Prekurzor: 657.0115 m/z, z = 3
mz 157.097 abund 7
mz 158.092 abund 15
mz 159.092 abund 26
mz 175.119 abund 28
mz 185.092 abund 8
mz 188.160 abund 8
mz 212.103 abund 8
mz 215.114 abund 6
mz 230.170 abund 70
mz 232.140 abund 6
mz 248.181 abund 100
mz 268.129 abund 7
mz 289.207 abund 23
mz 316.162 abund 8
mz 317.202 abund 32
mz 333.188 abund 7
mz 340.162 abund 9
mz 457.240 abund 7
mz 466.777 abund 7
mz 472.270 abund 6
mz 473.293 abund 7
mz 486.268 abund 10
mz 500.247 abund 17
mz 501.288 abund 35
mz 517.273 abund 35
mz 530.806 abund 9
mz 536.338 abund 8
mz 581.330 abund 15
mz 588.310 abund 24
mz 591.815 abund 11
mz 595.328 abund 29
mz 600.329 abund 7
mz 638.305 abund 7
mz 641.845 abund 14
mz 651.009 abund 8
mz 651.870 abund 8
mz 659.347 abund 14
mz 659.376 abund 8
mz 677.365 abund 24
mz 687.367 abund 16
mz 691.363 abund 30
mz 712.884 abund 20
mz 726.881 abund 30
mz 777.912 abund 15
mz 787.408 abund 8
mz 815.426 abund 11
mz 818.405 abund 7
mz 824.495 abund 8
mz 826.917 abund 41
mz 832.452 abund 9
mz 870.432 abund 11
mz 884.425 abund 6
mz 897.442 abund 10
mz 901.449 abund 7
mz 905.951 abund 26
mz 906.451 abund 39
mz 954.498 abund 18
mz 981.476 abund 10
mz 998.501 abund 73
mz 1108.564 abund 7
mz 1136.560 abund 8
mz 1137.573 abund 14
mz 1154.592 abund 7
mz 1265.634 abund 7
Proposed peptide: (+229.16)-SPSWQRPNQAAPSTGR (0.99)
Modified residues: a TMT 6/10/11-plex tag on the N-terminus
Elemental formula: C81[13C]4H134N27[15N]O26
Intensity explained: 63%
Protein match: PDZ and LIM domain protein 5 (Pdlim5, Q62920)
Order not shown by the fragments: P2-S3, P12-S13
Fragment matches:
* 157.097 = PS-CO internal
* 158.092 = y1-NH3
* 159.092 = imm(W)
* 175.119 = y1
* 185.092 = PS internal
* 212.103 = PN internal
* 215.114 = y2-NH3
* 230.170 = tag ion
* 232.140 = y2
* 289.207 = a1
* 316.162 = y3-NH3
* 317.202 = b1
* 333.188 = y3
* 340.162 = PNQ internal
* 473.293 = a3
* 486.268 = b6++
* 500.247 = y5-NH3
* 501.288 = b3
* 517.273 = y5
* 588.310 = y6
* 591.815 = b8++
* 651.009 = parent-H2O+++
* 659.347 = y7
* 659.376 = a4
* 687.367 = b4
* 691.363 = b10++
* 726.881 = b11++
* 787.408 = y8
* 815.426 = b5
* 818.405 = y15-NH3++
* 826.917 = y15++
* 884.425 = y9-NH3
* 901.449 = y9
* 954.498 = b6-NH3
* 981.476 = y10-NH3
* 998.501 = y10
* 1137.573 = y11-NH3
* 1265.634 = y12-NH3

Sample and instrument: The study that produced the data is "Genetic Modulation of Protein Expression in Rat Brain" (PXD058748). Organism(s): Rattus norvegicus. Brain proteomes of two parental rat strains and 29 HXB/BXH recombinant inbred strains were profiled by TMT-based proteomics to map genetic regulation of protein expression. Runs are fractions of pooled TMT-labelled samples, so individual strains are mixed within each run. Sample conditions: material: whole brain. Protease: trypsin. How were the spectra acquired? On Orbitrap Fusion, using HCD.